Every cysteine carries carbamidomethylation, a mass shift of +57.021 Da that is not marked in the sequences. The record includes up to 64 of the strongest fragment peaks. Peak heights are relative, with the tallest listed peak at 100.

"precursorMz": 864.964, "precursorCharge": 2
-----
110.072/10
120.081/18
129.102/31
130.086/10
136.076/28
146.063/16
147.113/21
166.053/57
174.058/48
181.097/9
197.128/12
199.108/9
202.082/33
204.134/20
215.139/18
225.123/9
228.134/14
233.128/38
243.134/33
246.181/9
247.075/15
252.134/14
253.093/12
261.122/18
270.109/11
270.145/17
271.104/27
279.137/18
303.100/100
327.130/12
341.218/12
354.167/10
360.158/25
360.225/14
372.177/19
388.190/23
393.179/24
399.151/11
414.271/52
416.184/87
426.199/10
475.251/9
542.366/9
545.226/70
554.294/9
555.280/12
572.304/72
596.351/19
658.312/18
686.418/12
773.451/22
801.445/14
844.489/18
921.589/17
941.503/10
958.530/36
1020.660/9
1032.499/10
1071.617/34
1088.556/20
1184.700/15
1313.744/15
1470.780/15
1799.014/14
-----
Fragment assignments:
* 147.113 = y1 +K
* 204.134 = y2 +G
* 414.271 = y4 +PL
* 542.366 = y5 +K
* 686.418 = y7 +GS
* 773.451 = y8 +S
* 844.489 = y9 +A
* 958.530 = y10 +N
* 1071.617 = y11 +L
* 1184.700 = y12 +I
* 1313.744 = y13 +E
* 174.058 = b1 +(ac)-M
* 303.100 = b2 +E
* 416.184 = b3 +I
* 545.226 = b4 +E
* 658.312 = b5 +I
* 129.102 = y1-H2O
* 130.086 = y1-NH3
* 941.503 = y10-NH3
* 146.063 = a1
* 388.190 = a3
* 215.139 = EI-CO internal
* 225.123 = EI-H2O internal
* 228.134 = LN internal
* 243.134 = EI internal
* 341.218 = ILN internal
* 354.167 = EIE-H2O internal
* 372.177 = EIE internal
Rank 1: (ac)-MEIEILNASGSKPLGK
Reliability: firm
Mods: acetylation on the N-terminus; Elemental formula: C75H129N19O25S; Explained intensity: 54%; Precursor neutral mass: 1727.913 Da; Stretches of unproven order: G10-S11, P13-L14

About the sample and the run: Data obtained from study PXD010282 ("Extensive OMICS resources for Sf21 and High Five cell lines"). The study's record names Spodoptera frugiperda and Trichoplusia ni. Experimental condition: strain: Sf21; material: cells; extract: tryptic peptides, high pH reversed-phase prefractionated; method: MaxQuant Andromeda peak list, HCD FTMS. The protease used was trypsin. Charge deconvolution was applied to those fragments whose charge was readable.